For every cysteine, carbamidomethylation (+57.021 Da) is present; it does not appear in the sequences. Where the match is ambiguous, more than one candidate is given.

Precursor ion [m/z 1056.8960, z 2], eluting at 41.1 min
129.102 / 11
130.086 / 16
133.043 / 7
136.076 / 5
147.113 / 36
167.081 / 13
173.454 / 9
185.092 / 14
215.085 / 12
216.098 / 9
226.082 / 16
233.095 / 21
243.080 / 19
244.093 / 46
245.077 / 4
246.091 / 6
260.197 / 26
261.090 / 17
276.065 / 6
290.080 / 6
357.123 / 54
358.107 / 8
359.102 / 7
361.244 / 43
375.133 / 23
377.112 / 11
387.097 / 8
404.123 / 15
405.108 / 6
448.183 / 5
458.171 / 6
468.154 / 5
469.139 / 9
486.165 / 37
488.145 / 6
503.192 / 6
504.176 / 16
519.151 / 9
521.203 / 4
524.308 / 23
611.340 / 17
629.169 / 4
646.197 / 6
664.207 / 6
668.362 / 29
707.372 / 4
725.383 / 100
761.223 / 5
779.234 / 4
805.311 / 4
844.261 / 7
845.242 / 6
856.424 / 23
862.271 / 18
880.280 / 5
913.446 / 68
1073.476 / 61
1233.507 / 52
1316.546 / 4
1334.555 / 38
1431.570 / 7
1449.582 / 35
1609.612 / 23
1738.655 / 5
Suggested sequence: EMNECDTCCGMGGSYTIK
Match confidence: 0.99
Formula: C81H129N23O33S5
Calculated monoisotopic mass: 2111.7727 Da
Precursor error: +2.3 ppm
Matched intensity: 90%
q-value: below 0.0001
Protein match: Oxidoreductase, YkgE/YkgF-like (SMUL_1318, A0AA86ALB8)
Peak labels: 129.10 is y1-H2O; 130.09 is y1-NH3; 133.04 is imm. C(cam); 136.08 is imm. Y; 147.11 is y1; 216.10 is internal-NE-CO; 226.08 is internal-NE-H2O; 233.10 is a2; 243.08 is b2-H2O; 244.09 is internal-NE; 246.09 is internal-MN; 260.20 is y2; 261.09 is b2; 276.07 is internal-CD; 290.08 is internal-EC; 357.12 is b3-H2O; 358.11 is b3-NH3; 359.10 is internal-CDT-H2O; 361.24 is y3; 375.13 is b3; 377.11 is internal-CDT; 387.10 is internal-ECD-H2O; 404.12 is internal-NEC; 405.11 is internal-ECD; 486.17 is b4-H2O; 504.18 is b4; 519.15 is internal-NECD; 524.31 is y4; 611.34 is y5; 646.20 is b5-H2O; 664.21 is b5; 668.36 is y6; 707.37 is y7-H2O; 725.38 is y7; 761.22 is b6-H2O; 779.23 is b6; 805.31 is y14++; 856.42 is y8; 862.27 is b7-H2O; 880.28 is b7; 913.45 is y9; 1073.48 is y10; 1233.51 is y11; 1316.55 is y12-H2O; 1334.56 is y12; 1431.57 is y13-H2O; 1449.58 is y13; 1609.61 is y14; 1738.66 is y15

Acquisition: The study covers Sulfurospirillum multivorans and Sulfurospirillum cavolei NBRC 109482. Recorded for this sample: material: cells; extract: crude extract, short SDS gel cleanup. Proteins were proteolysed with trypsin. Measured on Orbitrap Fusion (HCD).